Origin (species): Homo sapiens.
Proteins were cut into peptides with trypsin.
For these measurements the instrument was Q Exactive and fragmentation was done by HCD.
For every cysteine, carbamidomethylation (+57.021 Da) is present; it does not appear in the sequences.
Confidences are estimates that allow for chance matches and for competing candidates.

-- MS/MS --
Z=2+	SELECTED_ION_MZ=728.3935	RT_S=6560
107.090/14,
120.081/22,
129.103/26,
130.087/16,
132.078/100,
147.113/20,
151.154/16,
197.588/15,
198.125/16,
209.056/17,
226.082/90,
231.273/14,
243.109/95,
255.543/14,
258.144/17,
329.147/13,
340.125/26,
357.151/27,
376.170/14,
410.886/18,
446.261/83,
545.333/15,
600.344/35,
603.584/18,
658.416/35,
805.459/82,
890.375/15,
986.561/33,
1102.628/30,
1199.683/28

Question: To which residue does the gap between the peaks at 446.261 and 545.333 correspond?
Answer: Measured gap 99.072 versus residue mass 99.068: a match to valine (V).

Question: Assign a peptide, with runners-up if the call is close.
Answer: NQNLNDVLVGLEK [99%]

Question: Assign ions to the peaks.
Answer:
147.113: y(1) +K
446.261: y(4) +GLE
545.333: y(5) +V
658.416: y(6) +L
986.561: y(9) +NDV
243.109: b(2) +NQ
357.151: b(3) +N
129.103: y(1)-H2O
130.087: y(1)-NH3
258.144: y(2)-H2O
226.082: b(2)-NH3
340.125: b(3)-NH3
329.147: internal NDV

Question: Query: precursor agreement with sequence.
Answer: The error is -0.3 ppm, given a calculated m/z of 728.3937.

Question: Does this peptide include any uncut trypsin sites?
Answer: None.